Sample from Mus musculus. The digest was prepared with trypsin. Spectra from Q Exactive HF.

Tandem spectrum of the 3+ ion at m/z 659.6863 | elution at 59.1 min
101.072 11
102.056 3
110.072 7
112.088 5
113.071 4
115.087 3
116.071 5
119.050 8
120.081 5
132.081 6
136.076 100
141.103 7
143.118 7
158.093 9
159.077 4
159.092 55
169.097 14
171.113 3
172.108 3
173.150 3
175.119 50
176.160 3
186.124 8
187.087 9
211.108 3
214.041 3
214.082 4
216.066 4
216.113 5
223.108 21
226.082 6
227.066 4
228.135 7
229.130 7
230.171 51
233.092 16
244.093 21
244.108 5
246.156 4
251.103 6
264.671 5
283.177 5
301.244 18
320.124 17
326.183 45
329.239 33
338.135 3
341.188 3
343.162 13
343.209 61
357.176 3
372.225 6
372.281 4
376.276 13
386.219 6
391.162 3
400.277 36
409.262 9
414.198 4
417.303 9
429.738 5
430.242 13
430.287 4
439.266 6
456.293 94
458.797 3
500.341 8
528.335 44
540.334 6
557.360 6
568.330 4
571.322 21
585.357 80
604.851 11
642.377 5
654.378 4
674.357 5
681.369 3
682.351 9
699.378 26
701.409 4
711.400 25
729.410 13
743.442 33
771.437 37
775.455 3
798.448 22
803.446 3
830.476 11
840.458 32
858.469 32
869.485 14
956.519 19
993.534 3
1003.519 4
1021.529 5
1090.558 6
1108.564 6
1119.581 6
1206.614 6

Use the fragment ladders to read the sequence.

Precursor record: m/z 659.6863 | charge 3+ | neutral mass 1976.037 Da.

Starting from water plus a proton (19.018), the y series reads from the C-terminus:
y1 175.119: +156.101 = R
y2 246.156: +71.037 = A
y3 343.209: +97.053 = P
y4 456.293: +113.084 = L/I
y5 571.322: +115.029 = D
y6 699.378: +128.056 = Q
y7 798.448: +99.070 = V
y8 869.485: +71.037 = A
y9 956.519: +87.034 = S
y10 1119.581: +163.062 = Y
y11 1206.614: +87.033 = S
Last y ion to MH+: 770.43 = an unread stretch

b series, read from the N-terminus, starting from a proton (1.007):
b1 329.239: +328.232 = V with the terminal +229.16
b2 400.277: +71.038 = A
b3 528.335: +128.058 = Q
b4 585.357: +57.022 = G
b5 771.437: +186.080 = W
b6 858.469: +87.032 = S
b7 1021.529: +163.060 = Y
b8 1108.564: +87.035 = S

Matched peptide: [TMT6plex]-VAQGWSYSAVQDIPAR. Calculated mass: 1976.032 Da. The mass differences alone cannot distinguish L from I.

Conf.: firm
Peaks accounted for: 175.119 = y1, 246.156 = y2, 343.209 = y3, 172.108 = y3²⁺, 456.293 = y4, 571.322 = y5, 699.378 = y6, 798.448 = y7, 869.485 = y8, 956.519 = y9, 1119.581 = y10, 1206.614 = y11, 329.239 = b1, 400.277 = b2, 528.335 = b3, 585.357 = b4, 771.437 = b5, 858.469 = b6, 1021.529 = b7, 1108.564 = b8, 158.093 = y1-NH3, 229.130 = y2-NH3, 326.183 = y3-NH3, 439.266 = y4-NH3, 681.369 = y6-H2O, 682.351 = y6-NH3, 341.188 = y6-H2O²⁺, 568.330 = b4-NH3, 840.458 = b6-H2O, 1003.519 = b7-H2O, 1090.558 = b8-H2O, 301.244 = a1, 372.281 = a2, 500.341 = a3, 557.360 = a4, 743.442 = a5, 830.476 = a6, 993.534 = a7, 141.103 = internal PA-CO, 143.118 = internal AV-CO, 159.077 = internal SA, 169.097 = internal PA, 171.113 = internal AV, 216.113 = internal GW-CO, 223.108 = internal SY-CO, 228.135 = internal VQ, 233.092 = internal SY-H2O, 244.093 = internal QD, 244.108 = internal GW, 251.103 = internal SY, 320.124 = internal SYS-H2O, 338.135 = internal SYS, 343.162 = internal VQD, 357.176 = internal QDI, 414.198 = internal AVQD, 101.072 = Q immonium, 112.088 = R-NH3 immonium, 136.076 = Y immonium, 159.092 = W immonium, 230.171 = cleaved tag